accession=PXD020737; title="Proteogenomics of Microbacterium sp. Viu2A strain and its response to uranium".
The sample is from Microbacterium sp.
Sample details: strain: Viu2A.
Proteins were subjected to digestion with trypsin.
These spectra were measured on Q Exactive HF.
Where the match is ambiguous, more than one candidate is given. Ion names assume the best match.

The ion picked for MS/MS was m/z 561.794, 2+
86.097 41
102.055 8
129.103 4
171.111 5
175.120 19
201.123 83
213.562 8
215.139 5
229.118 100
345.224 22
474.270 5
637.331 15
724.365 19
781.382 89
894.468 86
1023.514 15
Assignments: 175.120: y1, 345.224: y3, 474.270: y4, 637.331: y5, 724.365: y6, 781.382: y7, 894.468: y8, 1023.514: y9, 229.118: b2, 201.123: a2, 171.111: int. IG, 86.097: immonium L/I, 102.055: immonium E
Best candidate: VEIGSYEGIR - 0.75 / VEIGSYEGLR - 0.25